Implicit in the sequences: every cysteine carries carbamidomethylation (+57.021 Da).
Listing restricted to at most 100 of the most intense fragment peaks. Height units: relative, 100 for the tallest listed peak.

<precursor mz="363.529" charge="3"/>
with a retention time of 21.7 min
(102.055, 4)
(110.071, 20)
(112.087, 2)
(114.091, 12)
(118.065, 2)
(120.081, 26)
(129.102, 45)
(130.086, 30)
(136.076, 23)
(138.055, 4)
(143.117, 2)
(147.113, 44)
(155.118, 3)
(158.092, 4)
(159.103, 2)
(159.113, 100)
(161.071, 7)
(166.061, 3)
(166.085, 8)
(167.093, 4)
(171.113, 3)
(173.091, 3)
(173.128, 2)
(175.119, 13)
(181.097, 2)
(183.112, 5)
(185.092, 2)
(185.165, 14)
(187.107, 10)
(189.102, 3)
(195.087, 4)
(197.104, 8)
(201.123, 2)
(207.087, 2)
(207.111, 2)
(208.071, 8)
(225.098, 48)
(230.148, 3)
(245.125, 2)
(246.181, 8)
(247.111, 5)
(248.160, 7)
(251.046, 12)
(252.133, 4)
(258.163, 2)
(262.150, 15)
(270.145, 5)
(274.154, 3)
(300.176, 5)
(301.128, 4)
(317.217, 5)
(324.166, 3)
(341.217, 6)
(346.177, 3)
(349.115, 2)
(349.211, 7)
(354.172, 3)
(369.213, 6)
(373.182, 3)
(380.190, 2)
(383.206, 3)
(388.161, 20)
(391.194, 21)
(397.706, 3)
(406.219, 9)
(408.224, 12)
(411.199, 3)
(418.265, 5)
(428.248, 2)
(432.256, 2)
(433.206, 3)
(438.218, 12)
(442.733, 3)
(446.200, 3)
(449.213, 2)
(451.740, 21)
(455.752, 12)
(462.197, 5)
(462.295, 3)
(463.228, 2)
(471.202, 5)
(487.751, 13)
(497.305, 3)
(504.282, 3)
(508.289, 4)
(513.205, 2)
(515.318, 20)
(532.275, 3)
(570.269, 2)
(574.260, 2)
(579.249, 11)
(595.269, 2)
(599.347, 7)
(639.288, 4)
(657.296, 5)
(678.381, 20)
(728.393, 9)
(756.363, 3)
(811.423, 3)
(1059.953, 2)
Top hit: SVSHYPTAVK
Estimated probability: 99%
Matched intensity: 49%; Backbone bonds with an ion: 8 of 9; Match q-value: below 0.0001; Measured neutral mass: 1087.565 Da
Marked peaks:
y1 147.113
y2 246.181
y3 317.217
y3^2 159.113
y4 418.265
y5 515.318
y5^2 258.163
y6 678.381
y7^2 408.224
y8^2 451.740
b2 187.107
b4 411.199
b5 574.260
y1-H2O 129.102
y1-NH3 130.086
y4-NH3^2 201.123
y5-H2O 497.305
y8-H2O^2 442.733
a4 383.206
int(PTA-H2O) 252.133
int(PTA) 270.145
int(VSH) 324.166
int(PTAV) 369.213
int(SHY) 388.161
int(YPTA) 433.206
H immonium 110.071
Y immonium 136.076

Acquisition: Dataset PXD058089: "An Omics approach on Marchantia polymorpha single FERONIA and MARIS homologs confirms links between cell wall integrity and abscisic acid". The sample is from Marchantia polymorpha. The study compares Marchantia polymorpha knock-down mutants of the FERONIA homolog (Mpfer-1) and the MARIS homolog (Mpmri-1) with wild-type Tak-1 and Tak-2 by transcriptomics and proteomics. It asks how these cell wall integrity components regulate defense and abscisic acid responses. Proteolysis was carried out with trypsin. Spectra were acquired by HCD fragmentation; the instrument was Q Exactive Plus.